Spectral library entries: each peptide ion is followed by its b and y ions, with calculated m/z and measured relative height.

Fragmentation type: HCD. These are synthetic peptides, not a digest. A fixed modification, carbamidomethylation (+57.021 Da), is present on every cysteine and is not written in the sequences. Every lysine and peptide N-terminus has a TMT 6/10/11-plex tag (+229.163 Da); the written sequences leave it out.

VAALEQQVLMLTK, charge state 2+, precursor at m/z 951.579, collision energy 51
329.239 92 b1+
376.276 17 y1+
400.276 100 b2+
471.313 90 b3+
477.323 11 y2+
584.397 34 b4+
590.407 4 y3+
713.440 29 b5+
721.448 3 y4+
841.498 12 b6+
969.557 6 b7+
1068.625 1 b8+

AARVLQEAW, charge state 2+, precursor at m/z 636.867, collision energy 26
205.097 26 y1+
276.134 13 y2+
301.207 5 b1+
370.753 6 b5++
434.782 10 b6++
499.303 71 b7++
528.346 4 b3+
534.822 100 b8++
740.498 8 b5+
868.557 10 b6+
972.526 7 y8+
997.599 14 b7+
1068.636 21 b8+

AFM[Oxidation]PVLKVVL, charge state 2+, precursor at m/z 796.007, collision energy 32
231.170 2 y2+
301.207 52 b1+
448.276 49 b2+
595.311 45 b3+
631.391 52 b7++
680.925 79 b8++
687.497 21 y4+
730.459 100 b9++
791.432 7 b5+
800.581 18 y5+
899.649 4 y6+
904.516 7 b6+
996.702 69 y7+
1143.737 9 y8+
1290.806 7 y9+

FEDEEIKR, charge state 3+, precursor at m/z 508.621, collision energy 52
175.119 100 y1+
266.692 3 y2++
323.234 6 y3++
377.239 37 b1+
387.755 4 y4++
452.277 6 y5++
506.281 29 b2+
532.377 2 y2+
574.311 1 y7++
621.308 74 b3+
645.461 1 y3+
675.371 1 b7++
750.351 20 b4+
879.393 11 b5+
903.546 1 y5+
992.477 1 b6+

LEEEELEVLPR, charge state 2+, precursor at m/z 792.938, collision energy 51
175.119 74 y1+
272.172 63 y2+
343.254 52 b1+
385.256 11 y3+
472.297 59 b2+
484.324 21 y4+
601.339 63 b3+
613.367 2 y5+
726.451 6 y6+
730.382 89 b4+
855.493 3 y7+
859.425 100 b5+
972.509 15 b6+
984.536 1 y8+
1101.551 5 b7+
1113.579 1 y9+

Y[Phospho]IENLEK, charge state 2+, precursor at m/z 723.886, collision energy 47
376.276 65 y1+
473.200 100 b1+
505.318 27 y2+
586.284 22 b2+
618.402 13 y3+
715.327 24 b3+
829.369 42 b4+
861.488 8 y5+
942.453 6 b5+
974.572 5 y6+
1071.496 4 b6+